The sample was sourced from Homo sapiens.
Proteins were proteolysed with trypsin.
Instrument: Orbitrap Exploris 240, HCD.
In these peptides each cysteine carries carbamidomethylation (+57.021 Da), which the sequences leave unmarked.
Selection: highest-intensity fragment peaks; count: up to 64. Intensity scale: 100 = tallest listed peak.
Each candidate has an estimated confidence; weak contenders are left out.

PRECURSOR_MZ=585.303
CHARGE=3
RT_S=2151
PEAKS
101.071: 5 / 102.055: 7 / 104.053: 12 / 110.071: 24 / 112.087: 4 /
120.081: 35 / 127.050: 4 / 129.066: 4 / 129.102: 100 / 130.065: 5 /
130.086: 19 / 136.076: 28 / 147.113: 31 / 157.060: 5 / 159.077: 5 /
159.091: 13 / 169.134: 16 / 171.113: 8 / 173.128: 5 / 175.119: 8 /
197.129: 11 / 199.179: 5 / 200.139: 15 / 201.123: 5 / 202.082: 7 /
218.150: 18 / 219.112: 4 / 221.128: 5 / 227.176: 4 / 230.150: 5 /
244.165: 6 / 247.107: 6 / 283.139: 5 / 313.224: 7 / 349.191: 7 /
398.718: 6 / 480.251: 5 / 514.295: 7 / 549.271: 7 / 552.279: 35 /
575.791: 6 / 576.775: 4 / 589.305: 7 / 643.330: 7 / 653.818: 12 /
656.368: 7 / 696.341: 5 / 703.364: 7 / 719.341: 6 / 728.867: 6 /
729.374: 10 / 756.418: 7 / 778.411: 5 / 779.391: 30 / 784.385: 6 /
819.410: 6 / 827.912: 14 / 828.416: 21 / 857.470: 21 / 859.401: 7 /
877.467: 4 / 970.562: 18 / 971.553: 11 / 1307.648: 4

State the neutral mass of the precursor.
Subtract 1.00728 from the m/z and multiply the result by 3: 1752.887 Da.

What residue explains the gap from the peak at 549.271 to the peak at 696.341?
Between the peaks lies a gap of 147.070, matching phenylalanine (F), for which the residue mass is 147.068.

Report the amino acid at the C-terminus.
K, that is, lysine.

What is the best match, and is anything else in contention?
VPTKRPTDYFAEMAK
ID confidence: near certain
Alternative assignments: nothing close

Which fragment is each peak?
147.11	y1
218.15	y2
349.19	y3
549.27	y5
696.34	y6
859.40	y7
728.87	y12^2+
779.39	y13^2+
827.91	y14^2+
552.28	y14^3+
197.13	b2
703.36	b12^2+
129.10	y1-H2O
130.09	y1-NH3
200.14	y2-H2O
201.12	y2-NH3
819.41	y14-NH3^2+
169.13	a2
102.06	Imm-E
104.05	Imm-M
112.09	Imm-R-NH3
120.08	Imm-F
136.08	Imm-Y
729.37	y12^2+ isotope
828.42	y14^2+ isotope